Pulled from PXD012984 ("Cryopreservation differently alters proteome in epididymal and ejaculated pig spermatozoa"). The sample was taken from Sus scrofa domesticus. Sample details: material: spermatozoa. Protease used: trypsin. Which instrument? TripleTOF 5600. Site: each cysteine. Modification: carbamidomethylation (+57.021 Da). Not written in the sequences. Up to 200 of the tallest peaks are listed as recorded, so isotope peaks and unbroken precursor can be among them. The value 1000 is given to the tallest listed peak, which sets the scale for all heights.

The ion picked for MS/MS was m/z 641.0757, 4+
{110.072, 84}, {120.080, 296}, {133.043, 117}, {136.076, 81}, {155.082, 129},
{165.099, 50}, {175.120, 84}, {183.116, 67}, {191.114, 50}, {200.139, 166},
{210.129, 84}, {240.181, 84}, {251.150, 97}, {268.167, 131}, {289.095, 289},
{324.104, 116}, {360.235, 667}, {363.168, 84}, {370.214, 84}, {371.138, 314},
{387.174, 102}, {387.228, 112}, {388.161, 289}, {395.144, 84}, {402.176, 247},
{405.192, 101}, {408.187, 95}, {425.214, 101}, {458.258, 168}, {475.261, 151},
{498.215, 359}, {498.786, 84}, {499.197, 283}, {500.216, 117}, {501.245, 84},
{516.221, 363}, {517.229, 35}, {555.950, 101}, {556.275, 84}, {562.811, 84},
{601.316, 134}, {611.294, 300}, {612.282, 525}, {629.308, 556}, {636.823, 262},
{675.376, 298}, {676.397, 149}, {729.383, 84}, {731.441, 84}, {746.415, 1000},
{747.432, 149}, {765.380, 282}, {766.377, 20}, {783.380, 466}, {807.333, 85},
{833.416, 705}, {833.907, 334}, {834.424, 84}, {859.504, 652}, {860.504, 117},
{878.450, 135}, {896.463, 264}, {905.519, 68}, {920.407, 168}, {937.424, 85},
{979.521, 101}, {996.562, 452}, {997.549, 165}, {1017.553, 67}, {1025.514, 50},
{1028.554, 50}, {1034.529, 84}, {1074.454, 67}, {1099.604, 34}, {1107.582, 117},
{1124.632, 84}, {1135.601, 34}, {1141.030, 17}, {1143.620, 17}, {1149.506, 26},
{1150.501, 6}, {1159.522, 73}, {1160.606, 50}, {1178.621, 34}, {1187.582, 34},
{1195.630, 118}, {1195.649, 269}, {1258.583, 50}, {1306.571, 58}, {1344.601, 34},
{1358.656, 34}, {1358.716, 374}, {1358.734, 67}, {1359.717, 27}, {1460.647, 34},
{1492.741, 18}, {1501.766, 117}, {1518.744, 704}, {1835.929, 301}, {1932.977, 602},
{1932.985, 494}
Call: QVCQLPGLFCYAQHIASIDGKR [98%]
Mods: only the fixed ones
Chemical formula: C112H177N33O32S2
Precursor error: +2.3 ppm
Matched intensity: 74%
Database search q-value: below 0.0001
Observed mass: 2560.274 Da
Order not shown by the fragments: Q1-C3, S17-I18, G20-K21
Fragment annotation:
ion	m/z
immonium H	110.072
immonium F	120.080
immonium C(cam)	133.043
immonium Y	136.076
internal PG	155.082
y1	175.120
a2	200.139
internal HI	251.150
internal LPG	268.167
internal CQ	289.095
y3	360.235
internal YAQ	363.168
b3-17	371.138
b3	388.161
y4	475.261
b4-18	498.215
y9^2+	498.786
b4-17	499.197
internal VCQL	501.245
b4	516.221
b4 isotope	517.229
y14^3+	555.950
y10^2+	562.811
a5	601.316
b5-18	611.294
b5-17	612.282
b5	629.308
parent-17^4+	636.823
y6	675.376
y7-17	729.383
y7	746.415
b7-18	765.380
b7-18 isotope	766.377
b7	783.380
y14^2+	833.416
y8	859.504
y8 isotope	860.504
b8-18	878.450
b8	896.463
y9-17	979.521
y9	996.562
b9-18	1025.514
y10-17	1107.582
y10	1124.632
y11-17	1178.621
y11	1195.649
y12	1358.716
y12 isotope	1359.717
y13	1518.744
y16	1835.929
y17	1932.977